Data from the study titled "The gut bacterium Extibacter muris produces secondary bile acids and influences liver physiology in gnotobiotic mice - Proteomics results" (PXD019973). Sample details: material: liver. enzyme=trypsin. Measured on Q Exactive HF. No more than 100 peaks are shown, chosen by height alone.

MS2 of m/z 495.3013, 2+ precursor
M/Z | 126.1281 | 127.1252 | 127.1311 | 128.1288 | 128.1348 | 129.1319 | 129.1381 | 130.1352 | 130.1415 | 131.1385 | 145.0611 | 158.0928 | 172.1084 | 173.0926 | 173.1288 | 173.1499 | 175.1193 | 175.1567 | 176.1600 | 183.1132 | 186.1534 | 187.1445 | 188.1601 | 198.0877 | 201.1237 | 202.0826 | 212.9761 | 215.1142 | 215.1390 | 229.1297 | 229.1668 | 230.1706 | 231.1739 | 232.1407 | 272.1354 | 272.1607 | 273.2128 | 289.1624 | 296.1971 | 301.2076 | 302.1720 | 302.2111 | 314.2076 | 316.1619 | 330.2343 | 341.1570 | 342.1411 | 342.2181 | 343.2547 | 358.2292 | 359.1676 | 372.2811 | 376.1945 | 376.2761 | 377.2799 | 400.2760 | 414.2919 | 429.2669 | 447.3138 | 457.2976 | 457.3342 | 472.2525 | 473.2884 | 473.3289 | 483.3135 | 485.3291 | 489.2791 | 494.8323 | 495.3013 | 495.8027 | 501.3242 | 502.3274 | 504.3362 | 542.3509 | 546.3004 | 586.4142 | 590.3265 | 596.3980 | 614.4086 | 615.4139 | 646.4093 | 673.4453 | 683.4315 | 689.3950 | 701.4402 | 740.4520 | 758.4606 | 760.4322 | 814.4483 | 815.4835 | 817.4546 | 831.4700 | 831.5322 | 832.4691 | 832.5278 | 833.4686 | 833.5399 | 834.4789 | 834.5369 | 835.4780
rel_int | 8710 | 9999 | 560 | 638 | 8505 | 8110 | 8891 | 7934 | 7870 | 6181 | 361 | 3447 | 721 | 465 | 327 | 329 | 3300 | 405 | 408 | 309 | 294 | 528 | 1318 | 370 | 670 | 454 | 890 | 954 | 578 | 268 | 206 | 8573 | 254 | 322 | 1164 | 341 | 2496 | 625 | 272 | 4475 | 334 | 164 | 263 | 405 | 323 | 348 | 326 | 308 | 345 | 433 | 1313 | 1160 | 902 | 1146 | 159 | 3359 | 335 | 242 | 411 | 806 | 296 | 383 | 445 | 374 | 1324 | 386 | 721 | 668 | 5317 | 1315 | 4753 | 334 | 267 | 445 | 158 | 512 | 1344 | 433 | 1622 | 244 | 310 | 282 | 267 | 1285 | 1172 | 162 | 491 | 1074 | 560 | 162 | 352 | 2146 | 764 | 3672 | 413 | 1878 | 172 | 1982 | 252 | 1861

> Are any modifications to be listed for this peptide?
Yes, this peptide has a TMT 6/10/11-plex tag on the N-terminus.

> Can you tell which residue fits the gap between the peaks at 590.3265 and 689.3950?
The separation is 99.0685, consistent with valine (V) at residue mass 99.0684.

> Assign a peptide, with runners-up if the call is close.
[TMT6plex]-AVTLSGGR
Certainty: confident, 99%

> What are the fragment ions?
126.1281 [reporter], 127.1252 [reporter], 127.1311 [reporter], 128.1288 [reporter], 128.1348 [reporter], 129.1319 [reporter], 129.1381 [reporter], 130.1352 [reporter], 130.1415 [reporter], 131.1385 [reporter], 145.0611 [internal SG], 158.0928 [y1-NH3], 173.1288 [internal VT-CO], 175.1193 [y1], 183.1132 [internal VT-H2O], 187.1445 [internal TL-CO], 201.1237 [internal VT], 202.0826 [internal SGG], 215.1142 [y2-NH3], 215.1390 [internal TL], 230.1706 [intact tag], 231.1739 [intact tag iso1], 232.1407 [y2], 272.1354 [y3-NH3], 273.2128 [a1], 289.1624 [y3], 296.1971 [internal VTL-H2O], 301.2076 [b1], 302.1720 [internal TLS], 302.2111 [b1 iso1], 314.2076 [internal VTL], 359.1676 [y4-NH3], 372.2811 [a2], 376.1945 [y4], 400.2760 [b2], 472.2525 [y5-NH3], 473.3289 [a3], 483.3135 [b3-H2O], 489.2791 [y5], 495.3013 [precursor++], 495.8027 [precursor++ iso1], 501.3242 [b3], 502.3274 [b3 iso1], 586.4142 [a4], 590.3265 [y6], 596.3980 [b4-H2O], 614.4086 [b4], 615.4139 [b4 iso1], 673.4453 [a5], 683.4315 [b5-H2O], 689.3950 [y7], 701.4402 [b5], 740.4520 [b6-H2O], 758.4606 [b6], 815.4835 [b7]

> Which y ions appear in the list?
y1, y2, y3, y4, y5, y6 and y7.

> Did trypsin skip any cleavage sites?
Zero missed sites.